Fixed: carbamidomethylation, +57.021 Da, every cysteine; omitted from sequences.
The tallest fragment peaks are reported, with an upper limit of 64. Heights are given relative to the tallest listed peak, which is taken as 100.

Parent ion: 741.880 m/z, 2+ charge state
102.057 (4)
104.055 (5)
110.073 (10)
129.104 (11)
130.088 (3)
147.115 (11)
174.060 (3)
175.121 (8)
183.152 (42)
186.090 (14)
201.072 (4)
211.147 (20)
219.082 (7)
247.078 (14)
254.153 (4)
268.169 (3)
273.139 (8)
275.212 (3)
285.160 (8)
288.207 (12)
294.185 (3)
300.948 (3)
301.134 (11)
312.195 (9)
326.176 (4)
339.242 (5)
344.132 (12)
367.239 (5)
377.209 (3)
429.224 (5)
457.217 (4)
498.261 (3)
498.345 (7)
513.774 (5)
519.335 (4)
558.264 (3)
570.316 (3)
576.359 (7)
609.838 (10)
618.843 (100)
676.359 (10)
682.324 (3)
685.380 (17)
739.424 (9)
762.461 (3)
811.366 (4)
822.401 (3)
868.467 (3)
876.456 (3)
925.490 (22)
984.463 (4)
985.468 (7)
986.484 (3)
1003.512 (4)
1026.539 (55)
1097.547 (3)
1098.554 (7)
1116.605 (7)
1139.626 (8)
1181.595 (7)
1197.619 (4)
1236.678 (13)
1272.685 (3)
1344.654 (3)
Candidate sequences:
1. MDPITGEYGPFKK: 99%
Mods: none; Intensity explained: 58%; Bonds covered: 11 of 12; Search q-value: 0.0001
Fragment ions:
618.84	y11^2+
1026.54	y9
925.49	y8
247.08	b2
1236.68	y11
344.13	b3
147.12	y1
129.10	y1-H2O
609.84	y11-H2O^2+
676.36	y12^2+
312.20	int(PIT)
739.42	y6
1139.63	y10
576.36	y5
219.08	a2
429.22	a4
513.77	y9^2+
104.06	M immonium
519.34	y4
326.18	int(DPI)
457.22	b4
102.06	E immonium
130.09	y1-NH3
868.47	y7
558.26	b5
275.21	y2
498.26	int(PITGE)
294.19	int(PIT-H2O)
570.32	y10^2+
Probably mixed in: LPGVIQQQIETEK [z=2] - b2 211.15, b3 268.17, b4 367.24, y3 377.21, y8 1003.51, y9 1116.61

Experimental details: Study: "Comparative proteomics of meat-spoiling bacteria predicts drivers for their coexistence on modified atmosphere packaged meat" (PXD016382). Sample conditions: material: bacterial cells; medium: meat simulation medium; time: exponential growth phase. The protein sample was treated with trypsin for digestion. Run on Q Exactive HF-X, fragmented with HCD.